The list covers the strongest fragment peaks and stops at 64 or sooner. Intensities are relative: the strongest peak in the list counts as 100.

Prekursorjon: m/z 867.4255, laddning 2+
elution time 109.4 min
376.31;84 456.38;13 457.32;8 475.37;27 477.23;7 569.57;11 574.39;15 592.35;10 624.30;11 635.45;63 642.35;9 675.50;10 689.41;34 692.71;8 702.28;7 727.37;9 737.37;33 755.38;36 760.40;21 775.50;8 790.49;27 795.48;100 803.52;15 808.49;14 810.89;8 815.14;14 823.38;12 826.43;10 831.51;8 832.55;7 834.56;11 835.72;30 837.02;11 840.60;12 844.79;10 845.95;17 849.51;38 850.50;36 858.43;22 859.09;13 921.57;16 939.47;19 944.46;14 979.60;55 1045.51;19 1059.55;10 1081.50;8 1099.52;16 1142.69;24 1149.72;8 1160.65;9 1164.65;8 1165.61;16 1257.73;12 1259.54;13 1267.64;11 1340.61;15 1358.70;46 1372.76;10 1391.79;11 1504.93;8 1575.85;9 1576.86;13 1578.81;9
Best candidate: ITFDDYIAC(cam)C(cam)VK(tmt)
Posterior probability: 0.99
PTMs: carbamidomethylation on C9, carbamidomethylation on C10 and a TMT 6/10/11-plex tag on K12
Formula: C74[13C]4H121N16[15N]O23S2
Matched intensity: 58%
Cleavages seen: 10 of 11
Measured neutral mass: 1732.836 Da
Residues the ladder does not order: I7-A8
Labelled peaks: 376.31 y(1), 475.37 y(2), 477.23 b(4), 574.39 b(5)-H2O, 592.35 b(5), 635.45 y(3), 727.37 a(6), 737.37 b(6)-H2O, 755.38 b(6), 760.40 y(10)++, 795.48 y(4), 810.89 y(11)++, 849.51 y(5)-NH3, 858.43 precursor-H2O++, 921.57 b(8)-H2O, 939.47 b(8), 979.60 y(6), 1081.50 b(9)-H2O, 1099.52 b(9), 1142.69 y(7), 1257.73 y(8), 1259.54 b(10), 1340.61 b(11)-H2O, 1358.70 b(11), 1372.76 y(9)

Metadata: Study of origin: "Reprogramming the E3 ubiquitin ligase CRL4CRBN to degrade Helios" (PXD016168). Source species: Homo sapiens. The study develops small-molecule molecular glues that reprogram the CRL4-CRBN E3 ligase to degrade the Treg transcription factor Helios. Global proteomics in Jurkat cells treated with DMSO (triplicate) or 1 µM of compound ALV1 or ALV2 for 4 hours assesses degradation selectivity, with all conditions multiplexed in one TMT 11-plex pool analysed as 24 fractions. Conditions of this sample: run type: fraction series; strain: Jurkat; material: cells; health: T-cell acute lymphoblastic leukemia cell line; time: 4 hours; tmt channels: vehicle (DMSO) x3, ALV1 1 µM, ALV2 1 µM; fraction: 23. The proteins underwent trypsin digestion. Peptides were fragmented with CID and the spectra were recorded on Orbitrap Fusion Lumos. Fragment m/z values are accurate only to about 0.5.